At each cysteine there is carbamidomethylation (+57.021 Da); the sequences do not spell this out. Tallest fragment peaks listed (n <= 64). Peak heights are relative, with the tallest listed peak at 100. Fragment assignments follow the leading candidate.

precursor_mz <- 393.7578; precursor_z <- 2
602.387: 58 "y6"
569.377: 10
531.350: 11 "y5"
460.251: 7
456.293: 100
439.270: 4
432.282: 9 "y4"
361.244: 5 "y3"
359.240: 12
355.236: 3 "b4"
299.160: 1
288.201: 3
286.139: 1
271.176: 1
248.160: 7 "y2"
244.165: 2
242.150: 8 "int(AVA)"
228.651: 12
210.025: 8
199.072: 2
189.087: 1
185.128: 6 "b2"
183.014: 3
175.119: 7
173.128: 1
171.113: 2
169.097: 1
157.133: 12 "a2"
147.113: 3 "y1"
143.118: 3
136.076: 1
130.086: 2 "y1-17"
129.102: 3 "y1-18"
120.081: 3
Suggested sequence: ALAVALTK (99%)
Chemical formula: C36H67N9O10 | Monoisotopic mass: 785.5011 Da | Mass error: -0.1 ppm | Intensity explained: 40% | Bonds covered: 6 of 7 | Protein's organism: Homo sapiens | Observed mass: 785.501 Da | Order not fixed by the main ion series: A1-L2

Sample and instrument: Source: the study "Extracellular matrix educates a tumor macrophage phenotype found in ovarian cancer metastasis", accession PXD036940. The biological source of the sample is Homo sapiens. Proteolysis: trypsin. Note that the instrument was Q Exactive.